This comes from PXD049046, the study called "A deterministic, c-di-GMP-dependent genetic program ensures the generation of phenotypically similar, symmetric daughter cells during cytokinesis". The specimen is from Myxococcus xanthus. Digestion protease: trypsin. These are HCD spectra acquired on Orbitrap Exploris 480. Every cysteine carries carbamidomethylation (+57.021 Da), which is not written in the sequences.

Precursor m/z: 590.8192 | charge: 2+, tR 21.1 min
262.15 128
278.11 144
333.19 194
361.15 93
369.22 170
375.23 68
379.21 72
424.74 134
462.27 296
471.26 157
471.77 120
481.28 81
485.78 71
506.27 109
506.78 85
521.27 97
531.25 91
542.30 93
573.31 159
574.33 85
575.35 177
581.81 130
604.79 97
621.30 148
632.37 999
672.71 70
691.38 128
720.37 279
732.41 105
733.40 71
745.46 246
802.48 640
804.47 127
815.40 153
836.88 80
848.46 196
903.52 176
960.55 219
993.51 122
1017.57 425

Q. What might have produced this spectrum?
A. YGGTGLGLSISR
Probability correct: 0.99
Next best: none in contention

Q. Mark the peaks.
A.
- 262.15: y2+
- 278.11: b3+
- 361.15: b4-H2O+
- 375.23: y3+
- 462.27: y4+
- 471.77: y10-H2O++
- 531.25: b6-H2O+
- 575.35: y5+
- 581.81: precursor-H2O++
- 632.37: y6+
- 745.46: y7+
- 802.48: y8+
- 903.52: y9+
- 960.55: y10+
- 1017.57: y11+
Probably mixed in: GYIKVDSMLR, 2+, precursor 591.32. Ions: y4+ 506.27, y5+ 621.30, y6+ 720.37, y7+ 848.46